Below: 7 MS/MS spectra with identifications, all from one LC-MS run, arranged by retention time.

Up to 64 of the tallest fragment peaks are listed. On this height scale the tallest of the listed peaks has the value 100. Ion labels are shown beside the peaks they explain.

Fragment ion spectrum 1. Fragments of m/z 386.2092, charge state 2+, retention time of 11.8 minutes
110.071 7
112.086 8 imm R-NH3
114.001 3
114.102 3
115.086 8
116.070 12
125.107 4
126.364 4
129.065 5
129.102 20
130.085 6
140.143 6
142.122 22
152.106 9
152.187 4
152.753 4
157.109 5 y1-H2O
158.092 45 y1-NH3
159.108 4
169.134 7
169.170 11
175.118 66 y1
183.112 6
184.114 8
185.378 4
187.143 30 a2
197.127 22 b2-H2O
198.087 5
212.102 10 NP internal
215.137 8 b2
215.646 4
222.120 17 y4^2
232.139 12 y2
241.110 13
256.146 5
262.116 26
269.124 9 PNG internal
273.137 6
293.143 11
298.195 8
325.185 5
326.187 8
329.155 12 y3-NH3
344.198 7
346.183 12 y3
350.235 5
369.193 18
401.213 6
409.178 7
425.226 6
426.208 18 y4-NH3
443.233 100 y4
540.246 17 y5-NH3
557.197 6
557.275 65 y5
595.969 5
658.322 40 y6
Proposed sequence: LTNPNGR - 99%
Modified residues: none; Calculated mass: 770.4035 Da; Cleavages seen: 6 of 6

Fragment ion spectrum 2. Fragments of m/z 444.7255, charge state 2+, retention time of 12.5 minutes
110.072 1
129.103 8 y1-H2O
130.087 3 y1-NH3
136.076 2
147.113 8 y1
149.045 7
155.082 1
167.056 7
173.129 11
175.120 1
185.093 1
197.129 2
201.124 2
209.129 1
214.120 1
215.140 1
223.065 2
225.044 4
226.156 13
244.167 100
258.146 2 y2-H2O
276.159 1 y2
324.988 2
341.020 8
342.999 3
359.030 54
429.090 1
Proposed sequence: NQEQIEK - 90%
Modified residues: none; Calculated mass: 887.4349 Da; Cleavages seen: 2 of 6

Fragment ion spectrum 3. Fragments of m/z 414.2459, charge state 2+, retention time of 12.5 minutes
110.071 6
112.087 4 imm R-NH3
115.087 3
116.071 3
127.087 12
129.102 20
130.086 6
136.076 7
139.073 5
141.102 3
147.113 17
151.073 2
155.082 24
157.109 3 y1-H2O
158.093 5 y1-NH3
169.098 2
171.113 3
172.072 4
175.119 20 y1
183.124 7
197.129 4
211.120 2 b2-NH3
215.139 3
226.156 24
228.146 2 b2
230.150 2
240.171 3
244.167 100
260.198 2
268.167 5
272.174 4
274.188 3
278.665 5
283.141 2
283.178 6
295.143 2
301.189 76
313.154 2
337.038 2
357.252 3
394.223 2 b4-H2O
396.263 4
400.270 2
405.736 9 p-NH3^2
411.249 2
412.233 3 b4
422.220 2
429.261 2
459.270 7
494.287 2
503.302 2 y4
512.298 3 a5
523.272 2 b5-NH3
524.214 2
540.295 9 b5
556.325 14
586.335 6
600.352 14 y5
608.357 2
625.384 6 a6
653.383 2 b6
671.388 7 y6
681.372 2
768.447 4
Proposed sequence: RAPSQIR - 99%
Modified residues: none; Calculated mass: 826.4773 Da; Cleavages seen: 6 of 6

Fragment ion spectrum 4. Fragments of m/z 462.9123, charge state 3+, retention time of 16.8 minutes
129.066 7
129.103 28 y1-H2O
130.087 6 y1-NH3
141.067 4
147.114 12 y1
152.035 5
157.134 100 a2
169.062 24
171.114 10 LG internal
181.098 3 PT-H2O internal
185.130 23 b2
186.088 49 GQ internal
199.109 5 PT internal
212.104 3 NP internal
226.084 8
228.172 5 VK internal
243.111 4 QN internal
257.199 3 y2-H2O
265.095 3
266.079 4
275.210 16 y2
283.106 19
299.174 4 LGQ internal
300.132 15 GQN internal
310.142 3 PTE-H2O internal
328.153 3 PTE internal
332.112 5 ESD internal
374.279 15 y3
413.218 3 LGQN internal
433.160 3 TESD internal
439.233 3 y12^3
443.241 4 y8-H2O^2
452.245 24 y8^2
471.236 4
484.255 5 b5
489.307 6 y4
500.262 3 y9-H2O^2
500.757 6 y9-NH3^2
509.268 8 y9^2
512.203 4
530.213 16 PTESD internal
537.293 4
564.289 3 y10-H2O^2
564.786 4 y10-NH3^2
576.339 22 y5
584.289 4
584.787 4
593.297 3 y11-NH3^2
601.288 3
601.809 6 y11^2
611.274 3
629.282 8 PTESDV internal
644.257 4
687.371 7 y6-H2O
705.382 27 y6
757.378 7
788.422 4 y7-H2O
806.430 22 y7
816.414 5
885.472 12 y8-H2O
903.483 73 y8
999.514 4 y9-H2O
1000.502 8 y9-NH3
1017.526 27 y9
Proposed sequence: ALGQNPTESDVKK - 99%
Modified residues: none; Calculated mass: 1385.7151 Da; Cleavages seen: 11 of 12

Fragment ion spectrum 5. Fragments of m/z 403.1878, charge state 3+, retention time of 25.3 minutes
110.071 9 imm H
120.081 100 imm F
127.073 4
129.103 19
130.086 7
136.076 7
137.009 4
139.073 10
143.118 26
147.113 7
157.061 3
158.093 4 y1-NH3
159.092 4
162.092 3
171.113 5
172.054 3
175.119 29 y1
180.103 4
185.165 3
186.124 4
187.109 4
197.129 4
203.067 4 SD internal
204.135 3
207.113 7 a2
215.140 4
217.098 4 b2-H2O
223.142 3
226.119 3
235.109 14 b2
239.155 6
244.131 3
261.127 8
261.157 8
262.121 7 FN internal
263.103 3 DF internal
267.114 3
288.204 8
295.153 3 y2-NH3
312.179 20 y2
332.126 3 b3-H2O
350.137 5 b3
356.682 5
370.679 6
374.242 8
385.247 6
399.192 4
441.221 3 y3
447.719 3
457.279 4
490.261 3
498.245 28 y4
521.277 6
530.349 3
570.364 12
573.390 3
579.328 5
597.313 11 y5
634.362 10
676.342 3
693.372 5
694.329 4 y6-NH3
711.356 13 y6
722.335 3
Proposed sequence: FSDFNVGEHR - 99%
Modified residues: none; Calculated mass: 1206.5418 Da; Cleavages seen: 8 of 9

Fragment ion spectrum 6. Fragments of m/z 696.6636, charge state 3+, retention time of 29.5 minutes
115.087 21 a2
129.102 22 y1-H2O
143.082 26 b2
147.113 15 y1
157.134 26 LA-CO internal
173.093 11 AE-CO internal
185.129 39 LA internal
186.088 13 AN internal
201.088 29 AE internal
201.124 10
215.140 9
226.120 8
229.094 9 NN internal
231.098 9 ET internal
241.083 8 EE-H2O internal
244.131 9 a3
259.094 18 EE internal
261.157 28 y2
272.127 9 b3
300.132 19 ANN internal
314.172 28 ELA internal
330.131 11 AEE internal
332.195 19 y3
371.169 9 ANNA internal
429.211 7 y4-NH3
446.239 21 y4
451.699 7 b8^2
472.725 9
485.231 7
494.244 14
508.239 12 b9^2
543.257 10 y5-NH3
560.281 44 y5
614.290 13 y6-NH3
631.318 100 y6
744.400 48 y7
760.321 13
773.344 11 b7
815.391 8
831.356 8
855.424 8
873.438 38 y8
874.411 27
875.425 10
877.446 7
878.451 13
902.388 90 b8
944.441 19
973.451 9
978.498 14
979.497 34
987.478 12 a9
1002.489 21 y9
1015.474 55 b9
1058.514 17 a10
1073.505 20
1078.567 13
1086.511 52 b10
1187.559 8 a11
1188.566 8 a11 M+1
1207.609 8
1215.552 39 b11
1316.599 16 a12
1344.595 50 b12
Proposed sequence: AAETERDELAEEIANNANK - 99%
Modified residues: none; Calculated mass: 2086.9767 Da; Cleavages seen: 14 of 18

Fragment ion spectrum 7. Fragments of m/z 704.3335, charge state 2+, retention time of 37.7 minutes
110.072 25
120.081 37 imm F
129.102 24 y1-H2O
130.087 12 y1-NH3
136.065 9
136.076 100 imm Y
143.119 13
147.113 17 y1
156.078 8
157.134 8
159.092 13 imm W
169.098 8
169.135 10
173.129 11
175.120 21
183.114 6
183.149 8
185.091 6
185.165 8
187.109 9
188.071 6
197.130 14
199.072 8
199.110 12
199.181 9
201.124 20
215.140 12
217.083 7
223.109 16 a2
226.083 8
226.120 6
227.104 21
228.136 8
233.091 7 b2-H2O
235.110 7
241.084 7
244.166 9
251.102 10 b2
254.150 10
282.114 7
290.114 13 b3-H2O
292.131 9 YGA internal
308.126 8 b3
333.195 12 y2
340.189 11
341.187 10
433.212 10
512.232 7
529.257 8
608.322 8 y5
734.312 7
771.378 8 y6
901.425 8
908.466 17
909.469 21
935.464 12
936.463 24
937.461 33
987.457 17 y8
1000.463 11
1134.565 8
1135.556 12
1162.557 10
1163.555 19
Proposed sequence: YSGLSEYGAFWK - 99%
Modified residues: none; Calculated mass: 1406.6507 Da; Cleavages seen: 7 of 11

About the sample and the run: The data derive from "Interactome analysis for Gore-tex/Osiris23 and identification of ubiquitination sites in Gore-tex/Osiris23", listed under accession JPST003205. The origin of the sample is Drosophila melanogaster. Experimental condition: strain: Schneider 2 (S2) cells; material: cultured cells; medium: Sf-900II serum-free medium. Proteins were cut into peptides with trypsin.